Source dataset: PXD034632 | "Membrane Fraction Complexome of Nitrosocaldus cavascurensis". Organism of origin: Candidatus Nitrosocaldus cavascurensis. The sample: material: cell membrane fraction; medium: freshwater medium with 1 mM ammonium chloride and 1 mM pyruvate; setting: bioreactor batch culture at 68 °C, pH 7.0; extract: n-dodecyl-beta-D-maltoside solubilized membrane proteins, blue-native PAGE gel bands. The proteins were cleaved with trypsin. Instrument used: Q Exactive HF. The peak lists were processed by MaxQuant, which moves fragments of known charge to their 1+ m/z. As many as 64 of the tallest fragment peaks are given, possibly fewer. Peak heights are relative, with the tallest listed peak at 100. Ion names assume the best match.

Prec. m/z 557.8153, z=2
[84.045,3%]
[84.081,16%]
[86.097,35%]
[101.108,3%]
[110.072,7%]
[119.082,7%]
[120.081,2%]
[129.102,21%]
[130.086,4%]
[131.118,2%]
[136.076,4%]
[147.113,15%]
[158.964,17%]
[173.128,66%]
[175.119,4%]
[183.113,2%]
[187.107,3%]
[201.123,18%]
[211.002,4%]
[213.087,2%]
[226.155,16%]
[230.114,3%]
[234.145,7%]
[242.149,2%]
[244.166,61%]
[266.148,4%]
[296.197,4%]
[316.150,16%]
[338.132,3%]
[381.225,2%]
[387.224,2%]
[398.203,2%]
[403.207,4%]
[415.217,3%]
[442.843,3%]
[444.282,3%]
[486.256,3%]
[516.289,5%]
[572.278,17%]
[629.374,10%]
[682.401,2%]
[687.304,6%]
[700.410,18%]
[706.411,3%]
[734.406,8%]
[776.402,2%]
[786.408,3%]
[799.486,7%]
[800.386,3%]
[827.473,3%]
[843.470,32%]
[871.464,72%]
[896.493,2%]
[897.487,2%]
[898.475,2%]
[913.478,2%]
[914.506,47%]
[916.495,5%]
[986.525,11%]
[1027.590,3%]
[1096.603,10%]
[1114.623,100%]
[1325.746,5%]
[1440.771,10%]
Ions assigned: -
Ranking: unknown
Measured neutral mass: 1113.616 Da